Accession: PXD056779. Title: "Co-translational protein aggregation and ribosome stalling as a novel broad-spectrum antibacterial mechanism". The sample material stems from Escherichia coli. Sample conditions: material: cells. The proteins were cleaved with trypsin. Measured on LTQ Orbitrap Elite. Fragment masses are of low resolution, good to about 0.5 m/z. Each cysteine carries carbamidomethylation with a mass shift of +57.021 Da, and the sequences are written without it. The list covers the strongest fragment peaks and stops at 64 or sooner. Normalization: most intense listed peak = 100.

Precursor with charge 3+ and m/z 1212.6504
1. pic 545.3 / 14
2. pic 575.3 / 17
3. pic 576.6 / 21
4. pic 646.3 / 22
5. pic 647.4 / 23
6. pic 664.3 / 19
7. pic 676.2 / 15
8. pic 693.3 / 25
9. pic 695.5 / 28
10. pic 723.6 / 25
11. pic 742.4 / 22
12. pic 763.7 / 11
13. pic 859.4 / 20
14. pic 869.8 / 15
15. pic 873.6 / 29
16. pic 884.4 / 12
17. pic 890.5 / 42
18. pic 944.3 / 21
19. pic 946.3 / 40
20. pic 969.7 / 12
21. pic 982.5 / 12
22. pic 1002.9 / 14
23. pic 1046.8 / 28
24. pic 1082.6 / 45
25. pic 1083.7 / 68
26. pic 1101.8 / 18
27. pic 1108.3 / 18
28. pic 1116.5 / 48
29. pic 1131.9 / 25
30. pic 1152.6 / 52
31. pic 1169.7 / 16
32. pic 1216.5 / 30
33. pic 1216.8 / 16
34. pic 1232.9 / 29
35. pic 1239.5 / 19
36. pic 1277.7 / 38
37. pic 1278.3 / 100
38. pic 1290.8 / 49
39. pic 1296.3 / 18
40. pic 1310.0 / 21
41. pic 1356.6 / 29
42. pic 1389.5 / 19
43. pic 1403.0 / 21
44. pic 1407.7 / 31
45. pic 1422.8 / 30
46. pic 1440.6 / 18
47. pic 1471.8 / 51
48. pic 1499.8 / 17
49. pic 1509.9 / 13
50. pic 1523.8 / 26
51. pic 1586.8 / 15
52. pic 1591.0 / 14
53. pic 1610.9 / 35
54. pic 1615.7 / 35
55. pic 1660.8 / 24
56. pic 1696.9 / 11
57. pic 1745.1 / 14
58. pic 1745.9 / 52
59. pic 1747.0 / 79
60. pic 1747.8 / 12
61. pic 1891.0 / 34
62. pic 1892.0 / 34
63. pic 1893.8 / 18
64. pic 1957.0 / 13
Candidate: ITLQN(deam)GKLNVPENPIIPYIEGDGIGVDVTPAM(ox)LK
Match confidence: 0.70
Competing matches: ITLQNGKLN(deam)VPENPIIPYIEGDGIGVDVTPAM(ox)LK (0.05); other (0.25)
Peak labels for the leading candidate: {"575.3": "y5", "676.2": "y6", "873.6": "b16^2 or y8-NH3", "890.5": "y8", "946.3": "y18^2", "1002.9": "y19^2", "1046.8": "y10", "1082.6": "b10", "1216.5": "y12", "1239.5": "b23^2", "1277.7": "y24^2", "1422.8": "b13", "1440.6": "y27^2", "1471.8": "b28-H2O^2", "1499.8": "y15-H2O", "1591.0": "y30^2", "1615.7": "b31^2", "1891.0": "y18", "1892.0": "y18 isotope"}